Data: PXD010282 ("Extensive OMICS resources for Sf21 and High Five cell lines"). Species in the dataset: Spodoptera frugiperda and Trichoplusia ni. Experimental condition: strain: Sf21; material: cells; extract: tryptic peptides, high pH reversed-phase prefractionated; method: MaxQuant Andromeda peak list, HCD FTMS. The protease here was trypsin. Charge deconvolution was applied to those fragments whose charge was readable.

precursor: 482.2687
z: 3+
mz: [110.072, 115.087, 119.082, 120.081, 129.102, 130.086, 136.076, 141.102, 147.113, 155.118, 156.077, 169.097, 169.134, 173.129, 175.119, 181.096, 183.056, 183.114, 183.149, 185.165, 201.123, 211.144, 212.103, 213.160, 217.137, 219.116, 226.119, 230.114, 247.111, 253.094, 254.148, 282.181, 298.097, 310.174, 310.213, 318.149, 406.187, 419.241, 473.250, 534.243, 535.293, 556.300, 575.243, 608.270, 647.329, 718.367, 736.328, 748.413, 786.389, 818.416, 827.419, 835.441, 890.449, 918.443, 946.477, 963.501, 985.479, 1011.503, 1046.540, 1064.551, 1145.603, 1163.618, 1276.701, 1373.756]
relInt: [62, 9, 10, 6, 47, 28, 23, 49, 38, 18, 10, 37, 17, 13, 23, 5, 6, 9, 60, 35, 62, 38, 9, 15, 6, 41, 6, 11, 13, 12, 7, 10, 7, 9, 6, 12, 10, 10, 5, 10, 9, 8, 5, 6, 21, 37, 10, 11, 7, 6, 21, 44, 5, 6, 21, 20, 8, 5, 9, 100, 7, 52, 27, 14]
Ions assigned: {"129.102": "y1-H2O", "130.086": "y1-NH3", "136.076": "Y immonium", "141.102": "a2", "147.113": "y1", "169.097": "b2", "173.129": "int(VT-CO)", "183.114": "int(VT-H2O)", "183.149": "int(PL-CO)", "185.165": "int(LV-CO)", "201.123": "int(VT)", "211.144": "int(PL)", "212.103": "int(TQ-H2O)", "213.160": "int(LV)", "226.119": "int(PAG)", "230.114": "int(TQ)", "282.181": "b3", "310.174": "y2", "310.213": "int(PLV)", "473.250": "y9-H2O^2", "535.293": "y5", "748.413": "y7", "818.416": "y8-NH3", "835.441": "y8", "946.477": "y9-NH3", "963.501": "y9", "1046.540": "y10-H2O", "1064.551": "y10", "1145.603": "y11-H2O", "1163.618": "y11", "1276.701": "y12", "1373.756": "y13"}
ID: APLVTQSGRPAGYK [almost certain]
Mods: none | Formula: C64H105N19O19 | Theoretical neutral mass: 1443.7834 Da | Precursor error: +0.6 ppm | Intensity explained: 65% | Bond coverage: 10 of 13 | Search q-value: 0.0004